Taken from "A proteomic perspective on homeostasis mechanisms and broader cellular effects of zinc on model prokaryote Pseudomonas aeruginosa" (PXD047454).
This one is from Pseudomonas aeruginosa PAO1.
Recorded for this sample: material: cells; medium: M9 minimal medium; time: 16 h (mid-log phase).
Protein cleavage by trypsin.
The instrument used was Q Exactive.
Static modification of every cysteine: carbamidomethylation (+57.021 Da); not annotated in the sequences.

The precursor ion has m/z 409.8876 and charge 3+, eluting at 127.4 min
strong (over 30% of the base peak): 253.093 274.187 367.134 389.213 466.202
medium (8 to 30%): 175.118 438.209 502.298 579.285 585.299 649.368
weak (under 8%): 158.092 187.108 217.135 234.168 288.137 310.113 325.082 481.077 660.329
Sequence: DHGGVIFLDVR
ID confidence: secure
Could also be: none found
PTMs: none
Precursor mass error: +0.2 ppm
Intensity explained: 87%
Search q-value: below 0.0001
Protein match: Aspartate--tRNA(Asp/Asn) ligase (aspS, Q51422)
Protein's organism: Pseudomonas aeruginosa
Residues the ladder does not order: D1-H2
Assigned peaks: 158.092 [y1-NH3], 175.118 [y1], 253.093 [b2], 274.187 [y2], 310.113 [b3], 367.134 [b4], 389.213 [y3], 438.209 [a5], 466.202 [b5], 502.298 [y4], 579.285 [b6], 649.368 [y5]